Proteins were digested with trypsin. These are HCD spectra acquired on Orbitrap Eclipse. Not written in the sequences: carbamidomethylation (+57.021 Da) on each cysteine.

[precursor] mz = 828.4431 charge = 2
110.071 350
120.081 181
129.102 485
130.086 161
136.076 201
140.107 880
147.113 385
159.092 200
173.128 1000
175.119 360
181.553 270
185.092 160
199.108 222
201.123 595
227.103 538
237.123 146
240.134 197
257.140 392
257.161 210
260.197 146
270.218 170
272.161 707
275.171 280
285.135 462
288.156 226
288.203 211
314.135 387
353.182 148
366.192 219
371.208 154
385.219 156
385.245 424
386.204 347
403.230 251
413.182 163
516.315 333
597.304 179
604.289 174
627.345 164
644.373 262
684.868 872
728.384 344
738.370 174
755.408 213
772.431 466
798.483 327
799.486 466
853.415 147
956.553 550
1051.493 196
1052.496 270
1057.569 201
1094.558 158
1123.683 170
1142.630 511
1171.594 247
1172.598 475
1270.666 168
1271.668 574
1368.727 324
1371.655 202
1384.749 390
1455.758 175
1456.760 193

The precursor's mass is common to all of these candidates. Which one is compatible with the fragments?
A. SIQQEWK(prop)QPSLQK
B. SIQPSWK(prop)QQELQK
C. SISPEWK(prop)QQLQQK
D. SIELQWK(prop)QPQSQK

Answer: C, SISPEWK(prop)QQLQQK. Matched fragment ions of the b and y series: 5 for A, 5 for B, 15 for C and 5 for D.

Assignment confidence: 90%
Labelled peaks: 129.102 [y1-H2O]; 130.086 [y1-NH3]; 147.113 [y1]; 159.092 [imm W]; 173.128 [a2]; 185.092 [internal SP]; 199.108 [internal PE-CO]; 201.123 [b2]; 227.103 [internal PE]; 257.161 [y2-H2O]; 275.171 [y2]; 288.156 [b3]; 314.135 [internal SPE]; 371.208 [internal WK(prop)]; 385.219 [y3-H2O]; 386.204 [y3-NH3]; 403.230 [y3]; 413.182 [internal PEW]; 516.315 [y4]; 597.304 [internal PEWK(prop)]; 627.345 [y5-NH3]; 644.373 [y5]; 684.868 [y10²⁺]; 728.384 [y11²⁺]; 755.408 [y6-NH3]; 772.431 [y6]; 853.415 [internal PEWK(prop)QQ]; 956.553 [y7]; 1142.630 [y8]; 1271.668 [y9]; 1368.727 [y10]; 1455.758 [y11]; 1456.760 [y11 iso1]